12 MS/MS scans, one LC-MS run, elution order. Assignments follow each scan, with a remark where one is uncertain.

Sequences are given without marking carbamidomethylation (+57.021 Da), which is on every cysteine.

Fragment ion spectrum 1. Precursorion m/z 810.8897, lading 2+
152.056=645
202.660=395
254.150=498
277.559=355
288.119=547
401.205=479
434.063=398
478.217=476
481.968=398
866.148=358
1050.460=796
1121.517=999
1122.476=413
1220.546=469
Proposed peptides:
#1 LSAEVASQQTQSDEK 90%
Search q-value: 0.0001
Annotation:
152.056=645 "?"
202.660=395 "?"
254.150=498 "b3-H2O"
277.559=355 "?"
288.119=547 "SAE internal"
401.205=479 "b4"
434.063=398 "?"
478.217=476 "y4"
481.968=398 "?"
866.148=358 "?"
1050.460=796 "y9"
1121.517=999 "y10"
1122.476=413 "?"
1220.546=469 "?"

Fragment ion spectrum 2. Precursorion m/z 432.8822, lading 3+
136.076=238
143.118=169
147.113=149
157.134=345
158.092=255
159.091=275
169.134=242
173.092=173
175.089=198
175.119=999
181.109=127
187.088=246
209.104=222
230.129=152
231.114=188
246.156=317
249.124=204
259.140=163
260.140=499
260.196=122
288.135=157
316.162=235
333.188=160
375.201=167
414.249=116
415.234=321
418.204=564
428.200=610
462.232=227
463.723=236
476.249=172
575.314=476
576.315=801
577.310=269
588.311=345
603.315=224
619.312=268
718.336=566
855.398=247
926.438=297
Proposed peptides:
#1 IAWAHDEVEAR 99%
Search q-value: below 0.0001
Annotation:
136.076=238 "?"
143.118=169 "?"
147.113=149 "?"
157.134=345 "a2"
158.092=255 "y1-NH3"
159.091=275 "immonium W"
169.134=242 "?"
173.092=173 "?"
175.089=198 "?"
175.119=999 "y1"
181.109=127 "?"
187.088=246 "?"
209.104=222 "?"
230.129=152 "?"
231.114=188 "?"
246.156=317 "y2"
249.124=204 "?"
259.140=163 "?"
260.140=499 "?"
260.196=122 "?"
288.135=157 "?"
316.162=235 "?"
333.188=160 "?"
375.201=167 "y3"
414.249=116 "?"
415.234=321 "?"
418.204=564 "?"
428.200=610 "y7 2+"
462.232=227 "?"
463.723=236 "y8 2+"
476.249=172 "?"
575.314=476 "?"
576.315=801 "?"
577.310=269 "?"
588.311=345 "?"
603.315=224 "y5"
619.312=268 "?"
718.336=566 "y6"
855.398=247 "y7"
926.438=297 "y8"

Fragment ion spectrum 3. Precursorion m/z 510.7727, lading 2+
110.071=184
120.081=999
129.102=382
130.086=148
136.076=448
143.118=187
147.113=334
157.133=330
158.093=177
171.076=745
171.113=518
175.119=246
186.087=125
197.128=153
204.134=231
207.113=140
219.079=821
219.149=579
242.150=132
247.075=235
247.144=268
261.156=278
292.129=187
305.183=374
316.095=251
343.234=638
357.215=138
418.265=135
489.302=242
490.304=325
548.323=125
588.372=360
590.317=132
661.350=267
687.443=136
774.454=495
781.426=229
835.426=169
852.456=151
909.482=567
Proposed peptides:
#1 DMSVVALTGK 99%
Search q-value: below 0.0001
Annotation:
110.071=184 "?"
120.081=999 "?"
129.102=382 "y1-H2O"
130.086=148 "y1-NH3"
136.076=448 "?"
143.118=187 "?"
147.113=334 "y1"
157.133=330 "?"
158.093=177 "?"
171.076=745 "?"
171.113=518 "?"
175.119=246 "?"
186.087=125 "?"
197.128=153 "?"
204.134=231 "y2"
207.113=140 "?"
219.079=821 "a2"
219.149=579 "?"
242.150=132 "?"
247.075=235 "b2"
247.144=268 "?"
261.156=278 "?"
292.129=187 "?"
305.183=374 "y3"
316.095=251 "b3-H2O"
343.234=638 "?"
357.215=138 "SVVA internal"
418.265=135 "y4"
489.302=242 "y5"
490.304=325 "?"
548.323=125 "?"
588.372=360 "y6"
590.317=132 "?"
661.350=267 "?"
687.443=136 "y7"
774.454=495 "?"
781.426=229 "?"
835.426=169 "?"
852.456=151 "?"
909.482=567 "?"

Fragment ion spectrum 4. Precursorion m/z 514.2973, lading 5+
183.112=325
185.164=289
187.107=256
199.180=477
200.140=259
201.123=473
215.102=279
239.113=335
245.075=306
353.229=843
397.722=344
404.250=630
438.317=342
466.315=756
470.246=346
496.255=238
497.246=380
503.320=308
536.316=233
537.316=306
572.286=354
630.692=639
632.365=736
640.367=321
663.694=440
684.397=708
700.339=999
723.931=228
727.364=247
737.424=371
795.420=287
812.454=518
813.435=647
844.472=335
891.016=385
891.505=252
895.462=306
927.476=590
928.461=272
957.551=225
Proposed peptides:
#1 RPVILTGDRPTGPLHLGHFVGSLK 90%
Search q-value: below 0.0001
Annotation:
183.112=325 "?"
185.164=289 "?"
187.107=256 "?"
199.180=477 "?"
200.140=259 "?"
201.123=473 "?"
215.102=279 "?"
239.113=335 "?"
245.075=306 "?"
353.229=843 "b3"
397.722=344 "?"
404.250=630 "y4"
438.317=342 "a4"
466.315=756 "b4"
470.246=346 "?"
496.255=238 "?"
497.246=380 "?"
503.320=308 "y5"
536.316=233 "?"
537.316=306 "?"
572.286=354 "?"
630.692=639 "?"
632.365=736 "b12 2+"
640.367=321 "?"
663.694=440 "y19 3+"
684.397=708 "?"
700.339=999 "?"
723.931=228 "?"
727.364=247 "?"
737.424=371 "b14 2+"
795.420=287 "?"
812.454=518 "?"
813.435=647 "?"
844.472=335 "y8"
891.016=385 "b17 2+"
891.505=252 "?"
895.462=306 "?"
927.476=590 "?"
928.461=272 "?"
957.551=225 "y9"

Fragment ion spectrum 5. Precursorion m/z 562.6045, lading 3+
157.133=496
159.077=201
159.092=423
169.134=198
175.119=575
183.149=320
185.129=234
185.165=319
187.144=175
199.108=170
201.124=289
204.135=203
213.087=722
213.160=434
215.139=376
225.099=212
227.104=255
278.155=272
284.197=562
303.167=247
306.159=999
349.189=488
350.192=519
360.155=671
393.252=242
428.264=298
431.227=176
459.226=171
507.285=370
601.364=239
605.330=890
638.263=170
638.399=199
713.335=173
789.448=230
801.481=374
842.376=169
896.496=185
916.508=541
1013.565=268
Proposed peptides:
#1 YSHSYMQALPDFVK 90%
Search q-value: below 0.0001
Annotation:
157.133=496 "?"
159.077=201 "?"
159.092=423 "?"
169.134=198 "?"
175.119=575 "?"
183.149=320 "?"
185.129=234 "?"
185.165=319 "?"
187.144=175 "?"
199.108=170 "?"
201.124=289 "?"
204.135=203 "?"
213.087=722 "?"
213.160=434 "?"
215.139=376 "?"
225.099=212 "?"
227.104=255 "?"
278.155=272 "?"
284.197=562 "?"
303.167=247 "y5 2+"
306.159=999 "?"
349.189=488 "?"
350.192=519 "?"
360.155=671 "?"
393.252=242 "y3"
428.264=298 "?"
431.227=176 "?"
459.226=171 "?"
507.285=370 "?"
601.364=239 "?"
605.330=890 "y5"
638.263=170 "b5"
638.399=199 "?"
713.335=173 "?"
789.448=230 "y7"
801.481=374 "?"
842.376=169 "?"
896.496=185 "?"
916.508=541 "?"
1013.565=268 "?"

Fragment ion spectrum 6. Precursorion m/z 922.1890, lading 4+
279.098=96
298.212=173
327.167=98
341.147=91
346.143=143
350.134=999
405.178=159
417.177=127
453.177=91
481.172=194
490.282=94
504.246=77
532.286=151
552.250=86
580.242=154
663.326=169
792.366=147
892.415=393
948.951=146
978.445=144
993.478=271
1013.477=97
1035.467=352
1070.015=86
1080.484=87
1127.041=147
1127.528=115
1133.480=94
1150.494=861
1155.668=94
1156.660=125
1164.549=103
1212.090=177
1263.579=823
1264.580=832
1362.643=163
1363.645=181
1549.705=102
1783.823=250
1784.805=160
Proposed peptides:
#1 AILAPAGDPYKDPM(+15.99)FGIQMTGGSTAVNHSFEQYR 55%
#2 anything else 45%
Annotation:
279.098=96 "?"
298.212=173 "b3"
327.167=98 "?"
341.147=91 "?"
346.143=143 "?"
350.134=999 "?"
405.178=159 "?"
417.177=127 "?"
453.177=91 "?"
481.172=194 "?"
490.282=94 "?"
504.246=77 "?"
532.286=151 "?"
552.250=86 "?"
580.242=154 "?"
663.326=169 "?"
792.366=147 "?"
892.415=393 "?"
948.951=146 "?"
978.445=144 "?"
993.478=271 "?"
1013.477=97 "y18 2+"
1035.467=352 "?"
1070.015=86 "?"
1080.484=87 "y8"
1127.041=147 "?"
1127.528=115 "?"
1133.480=94 "?"
1150.494=861 "?"
1155.668=94 "?"
1156.660=125 "?"
1164.549=103 "?"
1212.090=177 "?"
1263.579=823 "?"
1264.580=832 "?"
1362.643=163 "?"
1363.645=181 "?"
1549.705=102 "?"
1783.823=250 "?"
1784.805=160 "y16"

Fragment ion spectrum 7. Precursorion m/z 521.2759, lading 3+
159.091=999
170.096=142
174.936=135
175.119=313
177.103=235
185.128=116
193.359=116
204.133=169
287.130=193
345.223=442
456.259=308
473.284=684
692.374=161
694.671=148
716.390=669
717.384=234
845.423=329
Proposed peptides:
#1 LSQALGFEGWQGLR 90%
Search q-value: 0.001
Annotation:
159.091=999 "immonium W"
170.096=142 "?"
174.936=135 "?"
175.119=313 "y1"
177.103=235 "?"
185.128=116 "AL internal"
193.359=116 "?"
204.133=169 "?"
287.130=193 "?"
345.223=442 "y3"
456.259=308 "y4-NH3"
473.284=684 "y4"
692.374=161 "?"
694.671=148 "?"
716.390=669 "y6"
717.384=234 "b7"
845.423=329 "y7"

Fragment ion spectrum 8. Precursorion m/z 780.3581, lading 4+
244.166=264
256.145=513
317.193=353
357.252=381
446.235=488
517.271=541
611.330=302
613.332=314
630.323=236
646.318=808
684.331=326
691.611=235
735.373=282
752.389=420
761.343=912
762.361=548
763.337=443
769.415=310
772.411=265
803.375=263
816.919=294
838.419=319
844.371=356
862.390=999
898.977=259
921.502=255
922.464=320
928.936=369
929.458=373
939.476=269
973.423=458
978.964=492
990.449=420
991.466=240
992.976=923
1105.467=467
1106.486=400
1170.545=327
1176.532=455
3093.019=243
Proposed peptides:
#1 LGASNLNVSTLCLGTM(+15.99)M(+15.99)FADQTDEAEAAR 90%
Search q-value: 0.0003
Annotation:
244.166=264 "?"
256.145=513 "?"
317.193=353 "y3"
357.252=381 "?"
446.235=488 "y4"
517.271=541 "y5"
611.330=302 "?"
613.332=314 "?"
630.323=236 "?"
646.318=808 "y6"
684.331=326 "?"
691.611=235 "?"
735.373=282 "?"
752.389=420 "b8-NH3"
761.343=912 "y7"
762.361=548 "?"
763.337=443 "?"
769.415=310 "b8"
772.411=265 "?"
803.375=263 "?"
816.919=294 "?"
838.419=319 "?"
844.371=356 "y8-H2O"
862.390=999 "y8"
898.977=259 "?"
921.502=255 "?"
922.464=320 "?"
928.936=369 "?"
929.458=373 "?"
939.476=269 "b10-H2O"
973.423=458 "y9-NH3"
978.964=492 "?"
990.449=420 "y9"
991.466=240 "?"
992.976=923 "?"
1105.467=467 "y10"
1106.486=400 "?"
1170.545=327 "?"
1176.532=455 "?"
3093.019=243 "?"

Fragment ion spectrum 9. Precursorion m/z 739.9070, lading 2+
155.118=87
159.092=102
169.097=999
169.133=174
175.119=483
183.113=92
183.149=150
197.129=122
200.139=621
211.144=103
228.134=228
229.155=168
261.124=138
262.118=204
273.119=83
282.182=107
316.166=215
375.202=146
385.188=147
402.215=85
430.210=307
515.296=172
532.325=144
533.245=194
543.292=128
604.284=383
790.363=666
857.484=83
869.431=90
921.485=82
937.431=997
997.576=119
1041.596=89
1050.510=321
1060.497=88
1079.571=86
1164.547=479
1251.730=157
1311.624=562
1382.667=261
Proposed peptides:
#1 YPLALM(+15.99)LEPLFR 90%
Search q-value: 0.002
Annotation:
155.118=87 "?"
159.092=102 "?"
169.097=999 "?"
169.133=174 "?"
175.119=483 "y1"
183.113=92 "?"
183.149=150 "?"
197.129=122 "?"
200.139=621 "?"
211.144=103 "?"
228.134=228 "?"
229.155=168 "?"
261.124=138 "b2"
262.118=204 "?"
273.119=83 "?"
282.182=107 "?"
316.166=215 "?"
375.202=146 "?"
385.188=147 "?"
402.215=85 "?"
430.210=307 "?"
515.296=172 "y4-NH3"
532.325=144 "y4"
533.245=194 "?"
543.292=128 "?"
604.284=383 "?"
790.363=666 "?"
857.484=83 "y7-CH4SO"
869.431=90 "?"
921.485=82 "y7"
937.431=997 "?"
997.576=119 "?"
1041.596=89 "?"
1050.510=321 "?"
1060.497=88 "?"
1079.571=86 "?"
1164.547=479 "?"
1251.730=157 "?"
1311.624=562 "?"
1382.667=261 "?"

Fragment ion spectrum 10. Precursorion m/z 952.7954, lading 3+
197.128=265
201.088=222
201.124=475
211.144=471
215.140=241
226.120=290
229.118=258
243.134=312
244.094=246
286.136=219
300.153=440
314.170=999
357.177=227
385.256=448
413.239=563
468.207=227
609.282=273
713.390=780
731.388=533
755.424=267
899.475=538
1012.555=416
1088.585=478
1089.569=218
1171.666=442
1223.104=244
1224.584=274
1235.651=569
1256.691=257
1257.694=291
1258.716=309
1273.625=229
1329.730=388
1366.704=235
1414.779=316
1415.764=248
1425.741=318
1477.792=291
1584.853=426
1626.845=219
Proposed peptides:
#1 MQM(+15.99)GGEYLSAFTVGDQLLWGAAEPLR 50%
#2 M(+15.99)QMGGEYLSAFTVGDQLLWGAAEPLR 10%
#3 anything else 40%
Annotation (best match):
197.128=265 "?"
201.088=222 "?"
201.124=475 "?"
211.144=471 "?"
215.140=241 "?"
226.120=290 "?"
229.118=258 "?"
243.134=312 "?"
244.094=246 "?"
286.136=219 "?"
300.153=440 "?"
314.170=999 "?"
357.177=227 "?"
385.256=448 "y3"
413.239=563 "?"
468.207=227 "?"
609.282=273 "?"
713.390=780 "y7"
731.388=533 "?"
755.424=267 "?"
899.475=538 "y8"
1012.555=416 "y9"
1088.585=478 "?"
1089.569=218 "?"
1171.666=442 "?"
1223.104=244 "?"
1224.584=274 "?"
1235.651=569 "?"
1256.691=257 "?"
1257.694=291 "?"
1258.716=309 "?"
1273.625=229 "?"
1329.730=388 "?"
1366.704=235 "?"
1414.779=316 "?"
1415.764=248 "?"
1425.741=318 "y13"
1477.792=291 "?"
1584.853=426 "?"
1626.845=219 "?"

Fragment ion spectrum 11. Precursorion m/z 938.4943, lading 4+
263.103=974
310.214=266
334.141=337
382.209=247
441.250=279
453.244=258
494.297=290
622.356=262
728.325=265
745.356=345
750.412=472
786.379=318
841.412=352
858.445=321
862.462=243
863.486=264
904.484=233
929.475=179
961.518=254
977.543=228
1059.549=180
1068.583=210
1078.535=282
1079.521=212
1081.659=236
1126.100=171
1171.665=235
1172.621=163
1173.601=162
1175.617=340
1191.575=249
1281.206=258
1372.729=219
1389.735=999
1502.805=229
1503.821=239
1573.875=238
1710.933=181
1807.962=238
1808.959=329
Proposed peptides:
#1 DFAPIGNAYELPIVMVVNPHALPDVTNLQQYIAK 99%
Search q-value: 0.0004
Annotation:
263.103=974 "b2"
310.214=266 "PIV internal"
334.141=337 "b3"
382.209=247 "PIGN internal"
441.250=279 "PIVM internal"
453.244=258 "PIGNA internal"
494.297=290 "y4"
622.356=262 "y5"
728.325=265 "?"
745.356=345 "?"
750.412=472 "y6"
786.379=318 "b8"
841.412=352 "?"
858.445=321 "?"
862.462=243 "?"
863.486=264 "y7"
904.484=233 "y16 2+"
929.475=179 "?"
961.518=254 "y17 2+"
977.543=228 "y8"
1059.549=180 "?"
1068.583=210 "?"
1078.535=282 "?"
1079.521=212 "?"
1081.659=236 "?"
1126.100=171 "y20 2+"
1171.665=235 "?"
1172.621=163 "b22-H2O 2+"
1173.601=162 "?"
1175.617=340 "y21 2+"
1191.575=249 "b11"
1281.206=258 "?"
1372.729=219 "y12-NH3"
1389.735=999 "y12"
1502.805=229 "y13"
1503.821=239 "y13 iso1"
1573.875=238 "y14"
1710.933=181 "y15"
1807.962=238 "y16"
1808.959=329 "y16 iso1"

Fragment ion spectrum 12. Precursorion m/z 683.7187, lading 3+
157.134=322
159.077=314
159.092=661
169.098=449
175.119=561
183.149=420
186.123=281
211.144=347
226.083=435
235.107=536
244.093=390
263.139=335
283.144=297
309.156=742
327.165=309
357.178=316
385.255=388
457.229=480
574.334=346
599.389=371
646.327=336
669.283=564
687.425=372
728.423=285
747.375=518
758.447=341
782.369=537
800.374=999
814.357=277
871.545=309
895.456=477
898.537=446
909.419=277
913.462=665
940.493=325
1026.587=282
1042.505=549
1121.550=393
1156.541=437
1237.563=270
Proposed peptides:
#1 VYASPALVDYVLALVQATR 90%
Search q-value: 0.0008
Annotation:
157.134=322 "?"
159.077=314 "?"
159.092=661 "?"
169.098=449 "?"
175.119=561 "y1"
183.149=420 "?"
186.123=281 "?"
211.144=347 "?"
226.083=435 "?"
235.107=536 "?"
244.093=390 "?"
263.139=335 "b2"
283.144=297 "?"
309.156=742 "?"
327.165=309 "?"
357.178=316 "?"
385.255=388 "?"
457.229=480 "?"
574.334=346 "y5"
599.389=371 "?"
646.327=336 "?"
669.283=564 "?"
687.425=372 "y6"
728.423=285 "?"
747.375=518 "?"
758.447=341 "y7"
782.369=537 "?"
800.374=999 "?"
814.357=277 "?"
871.545=309 "y8"
895.456=477 "?"
898.537=446 "?"
909.419=277 "?"
913.462=665 "?"
940.493=325 "?"
1026.587=282 "?"
1042.505=549 "?"
1121.550=393 "?"
1156.541=437 "?"
1237.563=270 "?"

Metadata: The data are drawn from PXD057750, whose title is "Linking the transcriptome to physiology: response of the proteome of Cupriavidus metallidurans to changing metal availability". The sample originates from Cupriavidus metallidurans CH34. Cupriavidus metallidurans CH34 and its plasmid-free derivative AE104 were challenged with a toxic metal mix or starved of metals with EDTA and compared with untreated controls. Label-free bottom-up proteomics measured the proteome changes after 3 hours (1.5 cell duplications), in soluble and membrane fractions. Experimental condition: medium: Tris-buffered mineral salt medium with sodium gluconate. The protease used was trypsin. Peptides were fragmented with HCD and the spectra were recorded on Orbitrap Exploris 480.